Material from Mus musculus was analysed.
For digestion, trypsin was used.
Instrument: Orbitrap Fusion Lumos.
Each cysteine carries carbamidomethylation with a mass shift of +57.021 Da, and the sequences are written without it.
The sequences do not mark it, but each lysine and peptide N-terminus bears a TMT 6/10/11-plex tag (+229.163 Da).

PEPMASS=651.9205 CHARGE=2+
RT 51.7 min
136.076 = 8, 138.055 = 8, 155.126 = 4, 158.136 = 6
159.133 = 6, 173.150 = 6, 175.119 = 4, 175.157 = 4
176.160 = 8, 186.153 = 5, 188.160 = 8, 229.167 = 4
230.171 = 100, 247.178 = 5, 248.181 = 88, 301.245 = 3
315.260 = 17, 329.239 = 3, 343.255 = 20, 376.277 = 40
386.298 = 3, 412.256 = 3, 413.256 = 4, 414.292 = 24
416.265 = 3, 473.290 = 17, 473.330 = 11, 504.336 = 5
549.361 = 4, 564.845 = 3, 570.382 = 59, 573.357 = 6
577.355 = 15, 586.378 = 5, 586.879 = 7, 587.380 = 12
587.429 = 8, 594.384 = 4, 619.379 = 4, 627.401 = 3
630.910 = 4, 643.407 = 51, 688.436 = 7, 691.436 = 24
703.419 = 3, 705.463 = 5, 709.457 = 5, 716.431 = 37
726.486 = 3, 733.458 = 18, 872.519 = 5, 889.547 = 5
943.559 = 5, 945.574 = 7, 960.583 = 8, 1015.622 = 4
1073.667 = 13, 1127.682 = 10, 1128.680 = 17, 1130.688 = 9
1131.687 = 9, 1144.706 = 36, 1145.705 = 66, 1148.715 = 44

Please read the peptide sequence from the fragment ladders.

For the precursor at m/z 651.9205 in charge state 2+, the neutral mass is 1301.826 Da.

With water plus a proton (19.018) as the starting point, the y ladder from the C-terminus reads:
y1 376.277: +357.259 = K(+229.16)
y2 473.330: +97.053 = P
y3 570.382: +97.052 = P
y4 726.486: +156.104 = R
y5 889.547: +163.061 = Y
y6 960.583: +71.036 = A
The last y ion falls 342.25 short of MH+, which corresponds to L/I with the terminal +229.16

b series from the N-terminal end, starting value H+ (1.007):
b1 343.255: +342.248 = L/I with the terminal +229.16
b2 414.292: +71.037 = A
b3 577.355: +163.063 = Y
b4 733.458: +156.103 = R
Gap between the last b ion and the whole peptide (MH+, less water): 551.37 = a stretch of undetermined residues

Spectrum assigned to LAYRPPK (calc. 1301.823 Da). The steps do not tell L from I, so the letters chosen there are not shown by the ladders.

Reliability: high, 99%
Fragment assignments:
immonium Y 136.08
tag ion 230.17
a1 315.26
b1 343.26
y1 376.28
a2 386.30
b2 414.29
y2 473.33
a3 549.36
y3 570.38
b3 577.36
parent-NH3^2 643.41
a4 705.46
y4-NH3 709.46
b4-NH3 716.43
y4 726.49
b4 733.46
y5-NH3 872.52
y5 889.55
y6-NH3 943.56
y6 960.58